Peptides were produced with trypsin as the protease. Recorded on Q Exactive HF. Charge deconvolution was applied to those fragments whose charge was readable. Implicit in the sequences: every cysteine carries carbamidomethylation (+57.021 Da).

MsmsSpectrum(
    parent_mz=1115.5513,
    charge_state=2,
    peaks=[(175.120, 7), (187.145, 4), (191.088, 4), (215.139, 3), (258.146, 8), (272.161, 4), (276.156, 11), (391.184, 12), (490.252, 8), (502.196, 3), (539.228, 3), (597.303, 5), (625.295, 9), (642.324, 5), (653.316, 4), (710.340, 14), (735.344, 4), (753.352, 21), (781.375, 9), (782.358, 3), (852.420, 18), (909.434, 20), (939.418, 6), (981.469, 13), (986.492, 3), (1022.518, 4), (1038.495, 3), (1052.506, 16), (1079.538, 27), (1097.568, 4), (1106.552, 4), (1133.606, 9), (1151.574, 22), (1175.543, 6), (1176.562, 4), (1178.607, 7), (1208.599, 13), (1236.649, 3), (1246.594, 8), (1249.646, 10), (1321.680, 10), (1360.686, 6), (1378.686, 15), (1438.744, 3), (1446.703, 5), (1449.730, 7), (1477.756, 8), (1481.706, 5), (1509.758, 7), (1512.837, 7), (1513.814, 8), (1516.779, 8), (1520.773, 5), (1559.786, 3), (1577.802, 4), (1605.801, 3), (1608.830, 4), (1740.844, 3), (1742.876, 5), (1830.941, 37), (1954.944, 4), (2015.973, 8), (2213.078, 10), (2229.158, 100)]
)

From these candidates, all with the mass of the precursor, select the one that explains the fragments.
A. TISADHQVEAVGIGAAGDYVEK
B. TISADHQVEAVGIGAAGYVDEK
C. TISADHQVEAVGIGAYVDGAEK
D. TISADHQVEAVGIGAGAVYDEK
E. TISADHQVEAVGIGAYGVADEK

Which one? B, TISADHQVEAVGIGAAGYVDEK. How many b and y ions match? 27 for A, 29 for B, 23 for C, 26 for D and 24 for E.

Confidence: very high, 99%
Ions assigned: y2 (276.156), y3 (391.184), y4 (490.252), y5 (653.316), y6 (710.340), y7 (781.375), y9 (909.434), y10 (1022.518), y11 (1079.538), y12 (1178.607), y13 (1249.646), y15 (1477.756), y16 (1605.801), y17 (1742.876), y20 (2015.973), b2 (215.139), b6 (625.295), b7 (753.352), b8 (852.420), b9 (981.469), b10 (1052.506), b11 (1151.574), b12 (1208.599), b13 (1321.680), b15 (1449.730), b16 (1520.773), b17 (1577.802), b18 (1740.844), b20 (1954.944), y2-H2O (258.146), b7-H2O (735.344), b14-H2O (1360.686), b17-H2O (1559.786), a2 (187.145), a6 (597.303), parent-H2O++ (1106.552), internal ISA (272.161)